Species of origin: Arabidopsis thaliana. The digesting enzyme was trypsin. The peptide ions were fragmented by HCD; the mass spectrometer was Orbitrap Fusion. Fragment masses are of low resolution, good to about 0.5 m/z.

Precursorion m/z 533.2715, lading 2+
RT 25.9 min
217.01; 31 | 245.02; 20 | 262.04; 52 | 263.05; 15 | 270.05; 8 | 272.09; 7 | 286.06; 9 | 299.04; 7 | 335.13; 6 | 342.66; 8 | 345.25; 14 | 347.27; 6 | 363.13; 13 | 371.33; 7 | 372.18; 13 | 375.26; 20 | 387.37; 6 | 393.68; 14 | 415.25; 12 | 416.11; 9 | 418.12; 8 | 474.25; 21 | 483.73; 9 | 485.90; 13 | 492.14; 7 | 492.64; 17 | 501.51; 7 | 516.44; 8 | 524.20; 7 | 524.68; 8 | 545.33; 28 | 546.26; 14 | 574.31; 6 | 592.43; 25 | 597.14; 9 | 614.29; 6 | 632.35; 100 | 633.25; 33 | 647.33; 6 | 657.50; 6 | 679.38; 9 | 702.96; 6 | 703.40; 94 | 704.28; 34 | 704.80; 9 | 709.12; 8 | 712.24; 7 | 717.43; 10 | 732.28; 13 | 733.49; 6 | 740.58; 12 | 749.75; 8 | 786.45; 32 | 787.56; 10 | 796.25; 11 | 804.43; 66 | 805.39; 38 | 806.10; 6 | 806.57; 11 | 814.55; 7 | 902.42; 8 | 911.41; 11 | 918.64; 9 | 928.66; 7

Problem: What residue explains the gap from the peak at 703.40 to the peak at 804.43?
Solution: It works out to 101.03, which fits threonine (T) (residue mass 101.05).

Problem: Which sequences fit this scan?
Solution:
1. M(ox)NTASAVTVR [secure]

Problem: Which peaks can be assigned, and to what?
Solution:
m/z 632.35: y6
m/z 703.40: y7
m/z 804.43: y8
m/z 262.04: b2
m/z 805.39: y8 M+1
m/z 704.28: y7 M+1
m/z 633.25: y6 M+1
m/z 545.33: y5
m/z 474.25: y4
m/z 375.26: y3
m/z 245.02: b2-NH3
m/z 546.26: y5 M+1
m/z 363.13: b3
m/z 574.31: b6-H2O
m/z 335.13: a3
m/z 614.29: y6-H2O

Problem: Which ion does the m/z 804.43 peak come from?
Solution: The ion at m/z 804.43 is y8, corresponding to the last 8 residues (TASAVTVR), charge 1+.

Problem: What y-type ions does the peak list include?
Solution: y3, y4, y5, y6, y7 and y8.

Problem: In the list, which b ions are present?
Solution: b2 and b3.